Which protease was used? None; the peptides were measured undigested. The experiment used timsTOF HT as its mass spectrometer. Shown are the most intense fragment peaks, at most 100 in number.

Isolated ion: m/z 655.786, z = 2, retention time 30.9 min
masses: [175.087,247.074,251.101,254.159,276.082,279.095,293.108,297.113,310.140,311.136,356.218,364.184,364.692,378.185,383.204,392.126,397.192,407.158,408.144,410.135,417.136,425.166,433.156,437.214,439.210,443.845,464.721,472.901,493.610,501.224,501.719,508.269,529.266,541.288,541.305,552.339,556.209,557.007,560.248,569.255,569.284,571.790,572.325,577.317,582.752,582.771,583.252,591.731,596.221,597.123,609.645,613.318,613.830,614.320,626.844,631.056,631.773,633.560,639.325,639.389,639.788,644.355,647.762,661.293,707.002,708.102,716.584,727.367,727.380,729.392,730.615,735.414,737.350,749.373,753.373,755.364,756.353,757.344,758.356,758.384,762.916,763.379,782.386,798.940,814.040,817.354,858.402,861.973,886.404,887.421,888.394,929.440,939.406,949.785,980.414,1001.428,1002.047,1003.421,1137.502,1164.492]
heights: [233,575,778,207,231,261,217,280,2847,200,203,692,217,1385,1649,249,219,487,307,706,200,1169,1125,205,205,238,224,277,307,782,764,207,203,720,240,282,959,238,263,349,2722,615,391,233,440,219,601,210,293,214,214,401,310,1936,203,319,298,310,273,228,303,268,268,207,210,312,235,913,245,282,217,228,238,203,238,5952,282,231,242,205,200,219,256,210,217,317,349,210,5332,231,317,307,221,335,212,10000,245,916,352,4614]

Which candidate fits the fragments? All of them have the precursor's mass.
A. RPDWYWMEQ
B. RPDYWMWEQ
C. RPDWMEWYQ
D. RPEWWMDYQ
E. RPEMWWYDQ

The peptide is RPEWWMDYQ (D). b and y ions matched: 4 for A, 3 for B, 6 for C, 13 for D and 6 for E.

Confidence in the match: firm, 99%
Fragment assignments: int(MD) = 247.074, b2 = 254.159, y2 = 310.140, b5++ = 378.185, b3 = 383.204, y3-H2O = 407.158, y3-NH3 = 408.144, int(MDY) = 410.135, y3 = 425.166, int(WMD) = 433.156, b7++ = 501.224, a4 = 541.288, y4 = 556.209, b4 = 569.284, b8++ = 582.752, b8++ M+1 = 583.252, int(WMDY) = 596.221, a5 = 727.367, b5-H2O = 737.350, b5 = 755.364, b6 = 886.404, b7 = 1001.428, b8 = 1164.492